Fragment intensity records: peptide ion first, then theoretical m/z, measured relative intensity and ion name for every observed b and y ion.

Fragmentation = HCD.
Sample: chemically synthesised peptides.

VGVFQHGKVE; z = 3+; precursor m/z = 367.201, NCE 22
148.060:50 "y(1)";
157.097:80 "b(2)";
247.129:51 "y(2)";
256.166:7 "b(3)";
285.156:18 "y(5)²⁺";
334.679:2 "b(6)²⁺";
349.185:31 "y(6)²⁺";
375.224:6 "y(3)";
422.719:243 "y(7)²⁺";
427.238:124 "b(8)²⁺";
432.245:56 "y(4)";
472.253:180 "y(8)²⁺";
476.772:2 "b(9)²⁺";
500.764:1000 "y(9)²⁺";
531.293:1 "b(5)";
569.304:78 "y(5)";
697.363:20 "y(6)";
844.431:23 "y(7)";
853.468:8 "b(8)"

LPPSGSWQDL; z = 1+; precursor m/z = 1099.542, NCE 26
211.144:98 "b(2)";
308.197:23 "b(3)";
375.187:16 "y(3)";
395.229:39 "b(4)";
452.250:33 "b(5)";
539.282:81 "b(6)";
561.267:19 "y(4)";
648.299:15 "y(5)";
705.320:19 "y(6)";
725.362:206 "b(7)";
853.420:290 "b(8)";
889.405:510 "y(8)";
968.447:302 "b(9)";
986.458:1000 "y(9)"

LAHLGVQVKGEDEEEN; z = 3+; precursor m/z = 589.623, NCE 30
133.061:1000 "y(1)";
185.128:14 "b(2)";
262.103:91 "y(2)";
296.184:5 "b(6)²⁺";
322.187:398 "b(3)";
360.214:34 "b(7)²⁺";
391.146:11 "y(3)";
409.748:7 "b(8)²⁺";
435.271:166 "b(4)";
473.795:7 "b(9)²⁺";
492.293:74 "b(5)";
502.306:12 "b(10)²⁺";
566.827:93 "b(11)²⁺";
591.361:167 "b(6)";
624.341:172 "b(12)²⁺";
688.862:179 "b(13)²⁺";
719.420:154 "b(7)";
753.383:223 "b(14)²⁺";
817.905:110 "b(15)²⁺";
946.583:25 "b(9)";
1003.605:5 "b(10)";
1132.647:15 "b(11)";
1247.674:10 "b(12)";
1376.717:4 "b(13)"

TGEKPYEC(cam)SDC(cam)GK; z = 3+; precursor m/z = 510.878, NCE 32
147.113:139 "y(1)";
159.076:462 "b(2)";
204.134:265 "y(2)";
288.119:84 "b(3)";
338.669:55 "b(6)²⁺";
363.631:187 "y(6)²⁺";
364.165:632 "y(3)";
403.190:192 "b(7)²⁺";
416.214:58 "b(4)";
479.192:338 "y(4)";
513.267:69 "b(5)";
558.210:333 "y(9)²⁺";
566.224:807 "y(5)";
622.258:446 "y(10)²⁺";
676.330:303 "b(6)";
686.779:189 "y(11)²⁺";
715.290:1000 "y(12)²⁺";
726.255:800 "y(6)";
805.373:296 "b(7)";
855.297:243 "y(7)";
1018.360:73 "y(8)";
1115.413:860 "y(9)"

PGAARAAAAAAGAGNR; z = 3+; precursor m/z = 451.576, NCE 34
155.081:80 "b(2)";
175.119:82 "y(1)";
209.114:18 "y(4)²⁺";
226.119:32 "b(3)";
237.625:15 "y(5)²⁺";
262.651:19 "b(6)²⁺";
273.143:25 "y(6)²⁺";
289.162:15 "y(2)";
297.156:7 "b(4)";
298.169:127 "b(7)²⁺";
333.688:255 "b(8)²⁺";
344.180:6 "y(8)²⁺";
346.183:168 "y(3)";
369.206:317 "b(9)²⁺";
404.725:129 "b(10)²⁺";
417.220:149 "y(4)";
440.243:11 "b(11)²⁺";
453.257:20 "b(5)";
468.754:12 "b(12)²⁺";
474.242:766 "y(5)";
524.294:17 "b(6)";
528.786:17 "y(12)²⁺";
532.783:7 "b(14)²⁺";
545.279:500 "y(6)";
564.305:46 "y(13)²⁺";
595.331:73 "b(7)";
599.824:182 "y(14)²⁺";
616.316:222 "y(7)";
628.334:1000 "y(15)²⁺";
666.368:209 "b(8)";
687.353:78 "y(8)";
737.405:328 "b(9)";
758.390:38 "y(9)";
808.442:182 "b(10)";
829.427:23 "y(10)";
879.480:13 "b(11)";
900.465:29 "y(11)";
936.501:17 "b(12)"

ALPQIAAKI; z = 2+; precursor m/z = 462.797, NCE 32
132.102:177 "y(1)";
185.128:167 "b(2)";
260.197:114 "y(2)";
331.234:90 "y(3)";
370.737:1000 "y(7)²⁺";
402.271:159 "y(4)";
410.240:253 "b(4)";
515.355:320 "y(5)";
643.414:190 "y(6)";
740.466:635 "y(7)"